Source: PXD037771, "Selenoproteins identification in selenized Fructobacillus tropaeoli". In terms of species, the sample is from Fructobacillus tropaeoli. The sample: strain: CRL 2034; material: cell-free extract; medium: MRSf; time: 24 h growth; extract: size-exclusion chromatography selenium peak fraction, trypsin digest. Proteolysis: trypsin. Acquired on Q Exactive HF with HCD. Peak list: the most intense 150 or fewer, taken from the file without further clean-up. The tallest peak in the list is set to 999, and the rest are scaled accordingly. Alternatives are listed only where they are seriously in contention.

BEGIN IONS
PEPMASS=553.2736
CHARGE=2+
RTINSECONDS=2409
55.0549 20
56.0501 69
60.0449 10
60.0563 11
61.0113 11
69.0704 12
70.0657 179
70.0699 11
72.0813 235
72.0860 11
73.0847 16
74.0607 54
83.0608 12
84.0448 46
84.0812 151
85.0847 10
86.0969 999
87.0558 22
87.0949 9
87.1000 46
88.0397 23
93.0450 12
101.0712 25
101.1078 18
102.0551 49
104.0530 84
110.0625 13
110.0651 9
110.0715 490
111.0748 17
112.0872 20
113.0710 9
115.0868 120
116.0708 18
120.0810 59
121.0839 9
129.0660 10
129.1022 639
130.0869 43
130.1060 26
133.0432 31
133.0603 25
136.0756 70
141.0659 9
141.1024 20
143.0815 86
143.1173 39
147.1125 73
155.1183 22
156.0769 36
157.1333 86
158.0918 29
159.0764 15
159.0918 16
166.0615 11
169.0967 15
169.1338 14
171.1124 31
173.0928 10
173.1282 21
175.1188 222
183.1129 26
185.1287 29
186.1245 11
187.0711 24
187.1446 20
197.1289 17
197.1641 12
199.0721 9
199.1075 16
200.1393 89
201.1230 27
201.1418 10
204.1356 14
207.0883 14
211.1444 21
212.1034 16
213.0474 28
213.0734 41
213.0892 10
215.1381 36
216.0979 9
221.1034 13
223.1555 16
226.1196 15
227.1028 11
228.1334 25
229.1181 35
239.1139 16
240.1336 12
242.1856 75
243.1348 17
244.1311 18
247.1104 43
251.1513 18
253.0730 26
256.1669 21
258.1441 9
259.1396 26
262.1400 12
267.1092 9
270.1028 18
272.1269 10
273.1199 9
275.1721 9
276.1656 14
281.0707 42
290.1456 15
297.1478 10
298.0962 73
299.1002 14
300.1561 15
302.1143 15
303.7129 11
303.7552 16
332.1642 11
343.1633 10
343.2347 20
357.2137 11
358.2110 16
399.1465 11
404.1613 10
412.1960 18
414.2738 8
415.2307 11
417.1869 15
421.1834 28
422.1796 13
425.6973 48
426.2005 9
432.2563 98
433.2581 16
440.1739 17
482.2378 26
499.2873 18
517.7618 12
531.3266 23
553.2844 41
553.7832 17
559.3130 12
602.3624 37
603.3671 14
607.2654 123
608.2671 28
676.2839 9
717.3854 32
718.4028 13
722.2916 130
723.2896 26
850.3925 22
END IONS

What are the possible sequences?
1. AALKDWMDR: 90%

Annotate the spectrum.
mz,ion
86.0969,immonium L/I
175.1188,y1
84.0812,immonium K-17
722.2916,y5
607.2654,y4
115.0868,a2
143.0815,b2
104.0530,immonium M
425.6973,y6^2+
87.1000,immonium L/I iso1
158.0918,y1-17
421.1834,y3
608.2671,y4 iso1
482.2378,y7^2+
723.2896,y5 iso1
88.0397,immonium D
850.3925,y6
256.1669,b3
112.0872,immonium R-17
499.2873,b5
101.1078,immonium K
159.0918,immonium W
290.1456,y2
417.1869,y6-17^2+
517.7618,y8^2+
357.2137,int. LKD
85.0847,immonium K-17 iso1
404.1613,y3-17
273.1199,y2-17
426.2005,y6^2+ iso1